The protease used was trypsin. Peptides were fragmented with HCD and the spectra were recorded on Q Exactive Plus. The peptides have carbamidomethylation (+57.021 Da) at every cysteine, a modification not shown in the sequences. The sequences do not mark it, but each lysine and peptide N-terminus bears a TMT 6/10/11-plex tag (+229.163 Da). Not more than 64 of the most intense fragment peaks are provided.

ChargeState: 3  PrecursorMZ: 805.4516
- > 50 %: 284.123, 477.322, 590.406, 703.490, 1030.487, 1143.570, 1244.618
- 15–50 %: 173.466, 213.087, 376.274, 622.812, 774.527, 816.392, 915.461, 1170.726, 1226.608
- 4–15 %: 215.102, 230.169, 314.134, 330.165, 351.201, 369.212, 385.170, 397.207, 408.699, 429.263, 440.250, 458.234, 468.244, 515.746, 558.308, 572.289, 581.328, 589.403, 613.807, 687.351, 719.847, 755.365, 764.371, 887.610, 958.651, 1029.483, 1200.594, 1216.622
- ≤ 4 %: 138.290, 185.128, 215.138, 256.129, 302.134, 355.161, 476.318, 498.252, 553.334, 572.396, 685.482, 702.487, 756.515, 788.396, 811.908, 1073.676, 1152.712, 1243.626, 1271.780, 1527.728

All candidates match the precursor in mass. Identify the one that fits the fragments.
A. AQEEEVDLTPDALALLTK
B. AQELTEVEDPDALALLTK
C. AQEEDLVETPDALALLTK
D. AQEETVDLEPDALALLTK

Option A. Matches (b and y ions) = 19 for A, 13 for B, 17 for C and 15 for D.

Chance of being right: 0.99
Interpreted peaks: {"b9": 1244.618, "y2": 477.322, "b7": 1030.487, "y3": 590.406, "internal PDA": 284.123, "y4": 703.490, "b8": 1143.570, "y5": 774.527, "y1": 376.274, "b5": 816.392, "y9": 1170.726, "b6": 915.461, "b9-H2O": 1226.608, "internal PD": 213.087, "internal PDALA": 468.244, "b4": 687.351, "internal PDAL": 397.207, "y6": 887.610, "intact tag": 230.169, "b3": 558.308, "internal DLT": 330.165, "internal PDALAL": 581.328, "internal VD": 215.102, "a9": 1216.622, "y7": 958.651, "internal TPDA": 385.170, "internal TPD": 314.134, "b2": 429.263, "y5-H2O": 756.515, "internal AL": 185.128, "y3-H2O": 572.396, "y4-H2O": 685.482, "b12": 1527.728, "y9-H2O": 1152.712, "internal LT": 215.138, "y8": 1073.676, "y10": 1271.780, "a5": 788.396}